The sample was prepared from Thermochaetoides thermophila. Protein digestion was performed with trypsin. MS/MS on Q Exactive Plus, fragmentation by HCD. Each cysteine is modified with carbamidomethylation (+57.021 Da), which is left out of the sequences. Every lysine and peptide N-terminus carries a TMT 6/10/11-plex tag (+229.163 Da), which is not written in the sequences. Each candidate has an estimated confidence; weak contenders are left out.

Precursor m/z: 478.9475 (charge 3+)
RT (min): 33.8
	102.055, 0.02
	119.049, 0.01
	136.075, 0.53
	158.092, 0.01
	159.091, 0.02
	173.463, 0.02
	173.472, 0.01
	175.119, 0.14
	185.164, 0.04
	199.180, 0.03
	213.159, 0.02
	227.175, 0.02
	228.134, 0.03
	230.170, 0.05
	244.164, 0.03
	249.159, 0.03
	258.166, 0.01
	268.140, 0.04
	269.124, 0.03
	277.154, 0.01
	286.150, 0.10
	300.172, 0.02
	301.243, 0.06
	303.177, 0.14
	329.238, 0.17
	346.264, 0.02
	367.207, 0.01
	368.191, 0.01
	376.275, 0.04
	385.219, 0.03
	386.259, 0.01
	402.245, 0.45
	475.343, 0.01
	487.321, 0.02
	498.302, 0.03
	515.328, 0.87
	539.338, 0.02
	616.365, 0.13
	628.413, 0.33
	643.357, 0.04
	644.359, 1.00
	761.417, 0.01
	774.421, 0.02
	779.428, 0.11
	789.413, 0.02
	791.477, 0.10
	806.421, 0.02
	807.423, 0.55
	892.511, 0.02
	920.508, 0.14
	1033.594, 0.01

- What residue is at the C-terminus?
  Arginine, symbol R.

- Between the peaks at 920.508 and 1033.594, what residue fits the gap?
  A residue mass of 113.084, that of leucine or isoleucine (L/I), matches the observed gap of 113.086.

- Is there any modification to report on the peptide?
  No, there is none to report.

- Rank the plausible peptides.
  VWEYLLVQR (firm)

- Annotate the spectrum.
  175.119 → y1
303.177 → y2
402.245 → y3
515.328 → y4
258.166 → y4++
628.413 → y5
791.477 → y6
329.238 → b1
644.359 → b3
807.423 → b4
920.508 → b5
1033.594 → b6
158.092 → y1-NH3
286.150 → y2-NH3
385.219 → y3-NH3
498.302 → y4-NH3
789.413 → b4-H2O
301.243 → a1
487.321 → a2
616.365 → a3
779.428 → a4
892.511 → a5
185.164 → int(LV-CO)
199.180 → int(LL-CO)
213.159 → int(LV)
227.175 → int(LL)
228.134 → int(VQ)
249.159 → int(YL-CO)
277.154 → int(YL)
102.055 → immonium E
136.075 → immonium Y
159.091 → immonium W
230.170 → intact tag

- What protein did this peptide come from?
  Actin-related protein 4 (CTHT_0055020, G0SBW4, Chaetomium thermophilum), residues 92 to 100.

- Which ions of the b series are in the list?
  b1, b3, b4, b5 and b6.